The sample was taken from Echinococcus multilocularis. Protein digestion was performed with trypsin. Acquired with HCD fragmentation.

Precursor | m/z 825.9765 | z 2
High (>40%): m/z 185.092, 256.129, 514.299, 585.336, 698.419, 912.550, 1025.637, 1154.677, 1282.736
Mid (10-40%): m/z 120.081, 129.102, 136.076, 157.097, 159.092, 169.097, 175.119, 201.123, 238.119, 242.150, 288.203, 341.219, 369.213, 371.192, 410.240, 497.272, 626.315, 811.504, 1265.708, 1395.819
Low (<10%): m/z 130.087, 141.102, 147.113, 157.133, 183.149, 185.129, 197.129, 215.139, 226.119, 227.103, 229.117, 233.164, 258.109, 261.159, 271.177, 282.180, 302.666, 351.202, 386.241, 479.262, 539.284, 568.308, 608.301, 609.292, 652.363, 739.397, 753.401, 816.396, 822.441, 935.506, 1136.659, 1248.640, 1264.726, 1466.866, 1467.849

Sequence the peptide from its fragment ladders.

The precursor at m/z 825.9765 with charge 2+ has a neutral mass of 1649.938 Da.

y series, C-terminal residue first, counted from water plus a proton (19.018):
y1 175.119: +156.101 = R
y2 288.203: +113.084 = L/I
y4 514.299: +226.096 = a gap that could be E + P
y5 585.336: +71.037 = A
y6 698.419: +113.083 = L/I
y7 811.504: +113.085 = L/I
y8 912.550: +101.046 = T
y9 1025.637: +113.087 = L/I
y10 1154.677: +129.040 = E
y11 1282.736: +128.059 = Q
y12 1395.819: +113.083 = L/I
y13 1466.866: +71.047 = A
Gap between the last y ion and the whole peptide (MH+): 184.08 = a gap that could be P + S

b series, reading in from the N-terminus, initial value a proton (1.007):
b2 185.092: +184.085 = a gap that could be P + S
b3 256.129: +71.037 = A
b4 369.213: +113.084 = L/I
b5 497.272: +128.059 = Q
b6 626.315: +129.043 = E
b7 739.397: +113.082 = L/I

From these steps alone: (184.085 Da)ALQELTLLA(226.096 Da)LR. Read L as L or I.

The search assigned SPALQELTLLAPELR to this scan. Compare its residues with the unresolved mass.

- SP: calculated 184.085, observed 184.085
- PE: calculated 226.095, observed 226.096
The whole peptide comes to 1649.935 Da, against 1649.938 measured.

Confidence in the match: firm, 99%
Assigned peaks: 256.129 b3, 912.550 y8, 1154.677 y10, 585.336 y5, 1282.736 y11, 1025.637 y9, 514.299 y4, 185.092 b2, 698.419 y6, 811.504 y7, 288.203 y2, 157.097 a2, 175.119 y1, 497.272 b5, 369.213 b4, 341.219 a4, 169.097 internal PA, 626.315 b6, 238.119 b3-H2O, 1395.819 y12, 242.150 internal LQ, 1265.708 y11-NH3, 410.240 internal PALQ, 371.192 internal LQE, 282.180 internal PAL, 1466.866 y13, 157.133 internal AL-CO, 185.129 internal AL, 539.284 internal PALQE, 258.109 internal QE, 351.202 b4-H2O, 141.102 internal PA-CO, 479.262 b5-H2O, 822.441 b8-H2O, 227.103 internal PE, 568.308 y5-NH3, 608.301 b6-H2O, 1264.726 y11-H2O, 197.129 internal LT-H2O, 215.139 internal LT, 652.363 internal PALQEL, 739.397 b7, 609.292 b6-NH3, 1136.659 y10-H2O, 271.177 y2-NH3